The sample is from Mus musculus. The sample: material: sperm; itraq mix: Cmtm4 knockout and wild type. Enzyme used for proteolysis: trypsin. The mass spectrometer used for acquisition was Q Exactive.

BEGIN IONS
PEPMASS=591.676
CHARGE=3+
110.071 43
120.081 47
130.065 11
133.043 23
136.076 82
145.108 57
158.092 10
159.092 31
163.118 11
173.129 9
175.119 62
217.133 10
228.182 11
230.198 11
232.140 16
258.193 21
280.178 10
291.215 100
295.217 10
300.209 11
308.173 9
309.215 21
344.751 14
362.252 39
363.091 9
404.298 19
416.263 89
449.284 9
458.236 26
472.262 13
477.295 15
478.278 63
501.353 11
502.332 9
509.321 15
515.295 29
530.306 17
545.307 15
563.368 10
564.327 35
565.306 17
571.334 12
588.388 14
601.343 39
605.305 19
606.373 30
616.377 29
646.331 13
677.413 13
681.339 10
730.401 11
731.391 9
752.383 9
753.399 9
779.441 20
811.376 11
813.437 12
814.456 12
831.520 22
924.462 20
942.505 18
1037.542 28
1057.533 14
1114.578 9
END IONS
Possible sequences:
* (itraq4)-K(itraq4)LSVDYYNTLLR	near certain
Mods: an iTRAQ 4-plex tag on the N-terminus and an iTRAQ 4-plex tag on K1
Theoretical neutral mass: 1772.0076 Da
Explained intensity: 31%
Bond coverage: 7 of 11
Protein: Dynein axonemal heavy chain 3 (Dnah3, Q8BW94)
Protein positions: 2601-2612
Taxon: Mus musculus
Neutral mass: 1772.006 Da
Order taken from the database: K1-S3, T9-L11
Peak labels: [(416.263, "b5++"), (136.076, "immonium Y"), (175.119, "y1"), (145.108, "whole tag"), (616.377, "y5"), (831.520, "b5"), (309.215, "b3++"), (779.441, "y6"), (942.505, "y7"), (1057.533, "y8"), (300.209, "b3-H2O++"), (158.092, "y1-NH3"), (502.332, "y4")]